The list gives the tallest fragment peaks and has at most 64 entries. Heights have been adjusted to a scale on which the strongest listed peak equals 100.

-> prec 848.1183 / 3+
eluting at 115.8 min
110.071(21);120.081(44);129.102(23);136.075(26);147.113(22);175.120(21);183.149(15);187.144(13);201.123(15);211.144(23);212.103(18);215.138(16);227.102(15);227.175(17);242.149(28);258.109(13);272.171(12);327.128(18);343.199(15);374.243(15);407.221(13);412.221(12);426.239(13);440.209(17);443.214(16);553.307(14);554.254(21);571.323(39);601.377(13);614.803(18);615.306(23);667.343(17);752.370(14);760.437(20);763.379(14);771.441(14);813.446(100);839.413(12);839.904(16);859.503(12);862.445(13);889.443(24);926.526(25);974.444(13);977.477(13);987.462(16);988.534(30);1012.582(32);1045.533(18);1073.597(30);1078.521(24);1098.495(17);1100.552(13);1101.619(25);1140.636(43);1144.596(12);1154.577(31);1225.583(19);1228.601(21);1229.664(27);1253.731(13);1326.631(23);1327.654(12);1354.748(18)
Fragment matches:
- 147.113: y1
- 374.243: y3
- 601.377: y5
- 813.446: y7
- 407.221: y7^2
- 926.526: y8
- 1073.597: y9
- 211.144: b2
- 615.306: b6
- 987.462: b9
- 1100.552: b10
- 1228.601: b11
- 614.803: b11^2
- 129.102: y1-H2O
- 183.149: a2
- 327.128: internal-PDN
- 554.254: internal-PDNIN
- 667.343: internal-PDNINI
- 120.081: imm(F)
Putative peptide: LPESSTKEDIQIQFLPDNINIK (high)
Modified residues: none
Formula: C113H184N28O38
Calculated mass: 2541.3326 Da
Precursor mass error: +0.2 ppm
Explained intensity: 36%
Bonds covered: 11 of 21
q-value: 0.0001
Protein match: NudC domain-containing protein 1 (Nudcd1, Q6PIP5)
Position in protein: 292-313
Measured neutral mass: 2541.333 Da
Order not shown by the fragments: L1-P2, E3-T6, K7-D9, I12-Q13, P16-D17, N18-I19, N20-I21
Further peaks fit a co-eluting peptide: TIQTIQGAITGDILPR (2+, m/z 848.99): y1 175.120, b2 215.138, y2 272.171, b3 343.199, y7 771.441, y10 1012.582, y11 1140.636

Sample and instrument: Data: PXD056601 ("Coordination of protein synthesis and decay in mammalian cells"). Species: Mus musculus. Digestion was done with trypsin. The measurements used Orbitrap Exploris 480 as the mass spectrometer and HCD for fragmentation.